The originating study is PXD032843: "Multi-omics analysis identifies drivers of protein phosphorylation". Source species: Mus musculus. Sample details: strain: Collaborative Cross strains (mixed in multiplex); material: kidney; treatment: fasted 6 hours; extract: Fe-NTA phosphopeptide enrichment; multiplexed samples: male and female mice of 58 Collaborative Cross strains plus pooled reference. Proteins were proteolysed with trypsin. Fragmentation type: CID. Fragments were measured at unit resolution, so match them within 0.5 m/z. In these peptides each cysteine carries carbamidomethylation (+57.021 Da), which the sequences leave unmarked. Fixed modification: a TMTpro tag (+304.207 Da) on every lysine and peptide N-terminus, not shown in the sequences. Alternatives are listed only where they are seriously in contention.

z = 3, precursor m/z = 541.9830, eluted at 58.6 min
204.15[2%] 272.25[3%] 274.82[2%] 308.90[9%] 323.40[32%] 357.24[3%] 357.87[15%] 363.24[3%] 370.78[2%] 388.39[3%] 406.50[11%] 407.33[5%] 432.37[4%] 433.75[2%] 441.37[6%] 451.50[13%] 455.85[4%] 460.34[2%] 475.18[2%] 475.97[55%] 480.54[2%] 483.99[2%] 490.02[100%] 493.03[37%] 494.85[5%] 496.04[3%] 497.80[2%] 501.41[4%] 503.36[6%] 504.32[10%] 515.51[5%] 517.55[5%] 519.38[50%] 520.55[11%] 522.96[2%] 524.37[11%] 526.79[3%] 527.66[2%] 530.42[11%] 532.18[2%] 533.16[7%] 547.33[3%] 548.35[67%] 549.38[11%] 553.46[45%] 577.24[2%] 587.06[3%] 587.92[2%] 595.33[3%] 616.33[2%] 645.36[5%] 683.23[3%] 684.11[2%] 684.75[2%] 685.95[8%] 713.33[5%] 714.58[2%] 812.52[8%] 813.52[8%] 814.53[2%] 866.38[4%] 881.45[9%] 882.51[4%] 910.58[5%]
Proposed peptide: TLPPVS[Phospho]PPK
ID confidence: almost certain
Next best: -
PTMs: phosphorylation on S6 | Chemical formula: C60[13C]14H125N12[15N]4O21P | Precursor mass error: -1.4 ppm | Protein: Eukaryotic translation initiation factor 4 gamma 1 (Eif4g1, Q6NZJ6) | Organism: Mus musculus | Cleavage: one end was not made by the enzyme | Order not fixed by the main ion series: T1-L2, V5-S6
Peak annotations: 308.90 [b3²⁺], 323.40 [y3²⁺], 441.37 [b6-H3PO4²⁺], 451.50 [y1], 455.85 [y6-H3PO4²⁺], 490.02 [b7-H3PO4²⁺ or b6²⁺], 501.41 [b2-H2O], 504.32 [y7-H3PO4²⁺], 519.38 [b2], 520.55 [b2 iso1], 548.35 [y2], 549.38 [y2 iso1], 553.46 [y7²⁺], 616.33 [b3], 645.36 [y3], 713.33 [b4], 813.52 [y5-H3PO4], 814.53 [y5-H3PO4 iso1], 881.45 [b6-H3PO4], 882.51 [b6-H3PO4 iso1], 910.58 [y6-H3PO4]